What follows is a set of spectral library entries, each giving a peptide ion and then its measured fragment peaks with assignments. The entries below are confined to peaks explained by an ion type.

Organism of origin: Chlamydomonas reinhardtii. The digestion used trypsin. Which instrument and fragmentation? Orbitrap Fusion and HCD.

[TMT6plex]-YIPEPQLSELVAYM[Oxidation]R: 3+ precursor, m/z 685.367
<peaks>
  136.076,8 Y immonium
  175.119,7 y(1)
  230.170,12 tag ion
  393.237,10 b(1)
  485.219,6 y(3)
  492.258,12 y(4)-64
  506.320,36 b(2)
  556.261,17 y(4)
  591.324,16 y(5)-64
  655.327,14 y(5)
  704.417,17 a(4)
  732.414,100 b(4)
  768.411,12 y(6)
  833.459,11 y(7)-64
  920.487,28 y(8)-64
  957.531,19 b(6)
  984.484,17 y(8)
  1097.566,9 y(9)
</peaks>
Certainty: 0.99

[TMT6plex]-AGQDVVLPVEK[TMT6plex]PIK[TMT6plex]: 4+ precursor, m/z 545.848
<peaks>
  169.134,4 internal-PV-28
  197.129,2 internal-PV
  230.170,5 tag ion
  376.276,7 y(1)
  423.618,4 y(7)^3+
  472.340,7 y(4)^2+
  486.289,3 b(3)
  487.310,4 internal-EK[TMT6plex]
  536.861,10 y(5)^2+
  586.409,25 y(3)
  601.315,35 b(4)
  634.922,100 y(7)^2+
  672.393,2 a(5)
  683.432,5 internal-PVEK[TMT6plex]
  691.464,15 y(8)^2+
  700.385,36 b(5)
  741.000,5 y(9)^2+
  771.457,4 a(6)
  799.453,38 b(6)
  912.536,8 b(7)
</peaks>
Certainty: 0.99

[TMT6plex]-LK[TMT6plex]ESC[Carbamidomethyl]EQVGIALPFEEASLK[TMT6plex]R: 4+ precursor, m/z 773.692
<peaks>
  175.119,10 y(1)
  230.171,15 tag ion
  242.150,7 internal-GIA
  402.269,19 y(5)^2+
  415.283,8 b(3)^2+
  458.799,6 b(4)^2+
  466.792,13 y(6)^2+
  538.813,8 b(5)^2+
  603.335,38 b(6)^2+
  653.372,89 y(9)^2+
  667.365,100 b(7)^2+
  709.916,21 y(10)^2+
  716.899,66 b(8)^2+
  769.195,22 precursor-18^4+
  769.441,52 precursor-17^4+
  769.690,61 precursor-17^4+ isotope
  801.959,63 b(10)^2+
  830.488,98 y(13)^2+
  837.471,65 b(11)^2+
  880.022,34 y(14)^2+
  894.014,28 b(12)^2+
  935.533,6 y(15)-17^2+
  944.059,13 y(15)^2+
  1288.715,6 y(9)-17
  1305.739,38 y(9)
</peaks>
Certainty: 0.99

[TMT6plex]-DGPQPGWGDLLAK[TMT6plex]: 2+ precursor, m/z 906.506
<peaks>
  230.170,64 tag ion
  345.197,33 b(1)
  376.276,51 y(1)
  402.217,15 b(2)
  447.313,20 y(2)
  560.398,16 y(3)
  593.348,12 y(9)^2+
  599.337,23 a(4)
  627.330,88 b(4)
  673.483,41 y(4)
  781.395,13 b(6)
  845.528,31 y(6)
  897.504,43 precursor-18^2+
  939.494,12 a(7)
  967.498,26 b(7)
  1139.524,33 b(9)
  1185.686,100 y(9)
  1252.613,13 b(10)
  1365.697,11 b(11)
  1436.740,14 b(12)
  1467.824,25 y(12)
</peaks>
Certainty: 0.99